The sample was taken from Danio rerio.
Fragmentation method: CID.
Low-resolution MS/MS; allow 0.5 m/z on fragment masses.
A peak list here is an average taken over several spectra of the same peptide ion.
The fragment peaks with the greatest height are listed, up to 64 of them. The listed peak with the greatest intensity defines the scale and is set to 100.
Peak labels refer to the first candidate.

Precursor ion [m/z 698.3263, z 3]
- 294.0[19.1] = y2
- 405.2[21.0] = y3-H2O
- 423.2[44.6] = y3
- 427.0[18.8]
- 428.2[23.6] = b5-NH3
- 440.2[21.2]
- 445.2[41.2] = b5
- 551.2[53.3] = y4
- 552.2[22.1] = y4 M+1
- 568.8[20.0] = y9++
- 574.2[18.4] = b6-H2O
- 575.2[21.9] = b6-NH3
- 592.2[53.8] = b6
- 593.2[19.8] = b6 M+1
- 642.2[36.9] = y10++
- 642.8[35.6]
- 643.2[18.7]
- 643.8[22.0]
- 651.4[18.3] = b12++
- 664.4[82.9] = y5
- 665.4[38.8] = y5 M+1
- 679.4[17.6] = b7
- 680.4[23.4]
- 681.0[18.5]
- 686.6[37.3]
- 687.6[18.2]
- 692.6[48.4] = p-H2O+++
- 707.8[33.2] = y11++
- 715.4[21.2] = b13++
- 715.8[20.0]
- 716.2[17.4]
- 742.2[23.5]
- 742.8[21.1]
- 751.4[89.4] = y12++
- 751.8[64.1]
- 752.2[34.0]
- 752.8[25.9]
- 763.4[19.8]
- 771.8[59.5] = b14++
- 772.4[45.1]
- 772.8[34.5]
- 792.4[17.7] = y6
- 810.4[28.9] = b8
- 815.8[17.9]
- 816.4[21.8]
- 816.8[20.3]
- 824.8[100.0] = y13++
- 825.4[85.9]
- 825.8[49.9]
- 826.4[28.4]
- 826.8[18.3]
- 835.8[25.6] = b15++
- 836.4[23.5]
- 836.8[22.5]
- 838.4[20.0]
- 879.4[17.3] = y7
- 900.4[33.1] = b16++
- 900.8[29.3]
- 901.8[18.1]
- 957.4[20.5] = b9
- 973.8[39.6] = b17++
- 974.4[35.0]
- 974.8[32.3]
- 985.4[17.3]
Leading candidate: GSSNVFSMFEQSQIQEFK
How sure: 0.99
Modified residues: none
Calculated mass: 2091.9572 Da